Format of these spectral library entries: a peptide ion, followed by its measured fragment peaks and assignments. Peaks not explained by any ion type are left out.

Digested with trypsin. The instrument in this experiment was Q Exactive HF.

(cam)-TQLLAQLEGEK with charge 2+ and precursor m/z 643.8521
101.07 9 imm Q
102.06 3 imm E
129.10 11 y1-H2O
130.09 4 y1-NH3
131.08 80 a1
147.11 10 y1
200.10 6 int. AQ
214.15 2 int. QL-CO
227.18 3 int. LL
242.15 3 int. QL
259.14 16 a2
269.12 13 b2-H2O
276.15 3 y2
287.13 100 b2
313.19 8 int. LAQ
333.18 25 y3
382.21 3 b3-H2O
400.22 35 b3
426.27 6 int. QLLA
444.21 6 y4-H2O
462.22 17 y4
513.30 5 b4
555.81 4 y10-H2O(2+)
575.30 16 y5
584.34 3 b5
685.35 4 y6-H2O
686.34 9 y6-NH3
703.36 15 y6
774.40 51 y7
887.48 55 y8
1000.57 57 y9
1111.60 7 y10-NH3
1128.63 5 y10
Conf.: strong